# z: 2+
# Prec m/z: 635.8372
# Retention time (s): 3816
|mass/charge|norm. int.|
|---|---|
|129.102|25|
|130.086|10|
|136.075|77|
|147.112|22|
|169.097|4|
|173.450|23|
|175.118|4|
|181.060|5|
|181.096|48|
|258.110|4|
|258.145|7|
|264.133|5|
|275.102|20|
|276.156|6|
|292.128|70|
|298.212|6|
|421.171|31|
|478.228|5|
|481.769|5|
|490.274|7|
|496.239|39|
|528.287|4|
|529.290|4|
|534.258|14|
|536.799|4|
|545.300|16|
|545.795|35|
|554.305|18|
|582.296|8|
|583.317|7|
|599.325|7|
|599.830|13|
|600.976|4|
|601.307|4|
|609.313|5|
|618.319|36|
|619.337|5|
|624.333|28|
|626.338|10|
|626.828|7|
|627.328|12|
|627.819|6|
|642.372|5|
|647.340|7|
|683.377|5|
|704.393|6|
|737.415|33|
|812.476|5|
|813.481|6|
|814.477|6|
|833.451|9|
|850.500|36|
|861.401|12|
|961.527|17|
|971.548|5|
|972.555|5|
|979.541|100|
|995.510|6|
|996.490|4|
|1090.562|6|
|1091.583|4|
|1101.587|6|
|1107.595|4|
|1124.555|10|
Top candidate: YQELLKGYEK
ID confidence: 99%
Lower-ranked matches: none
Mods: none | Calculated mass: 1269.6605 Da | Error: -0.5 ppm | Cleavages seen: 8 of 9 | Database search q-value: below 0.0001 | Observed mass: 1269.660 Da | Order not shown by the fragments: G7-Y8
Annotation:
979.541,y8
136.075,immonium Y
292.128,b2
496.239,y4
850.500,y7
545.795,y9-17^2
737.415,y6
421.171,b3
624.333,y5
129.102,y1-18
147.112,y1
275.102,b2-17
554.305,y9^2
961.527,y8-18
545.300,y9-18^2
534.258,b4
627.328,precursor-17^2
1124.555,b9
130.086,y1-17
258.145,y2-18
490.274,y8^2
626.828,precursor-18^2
647.340,b5
276.156,y2
1090.562,y9-17
995.510,b8
478.228,y4-18
264.133,a2
1107.595,y9
258.110,internal-QE

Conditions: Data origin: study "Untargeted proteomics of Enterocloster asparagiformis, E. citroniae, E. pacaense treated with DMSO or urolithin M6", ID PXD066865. Study of urolithin metabolism by gut Enterocloster species. Cultures of E. asparagiformis, E. citroniae and E. pacaense were treated with urolithin M6 or DMSO vehicle, and untargeted proteomics was used to find proteins induced by the urolithin, leading to a 10-hydroxy urolithin dehydroxylase operon (uxd). Sample conditions: material: cell lysate; treatment: vehicle (DMSO); time: 4 h. The protein sample was treated with trypsin for digestion. Mass spectrometer used: Orbitrap Fusion.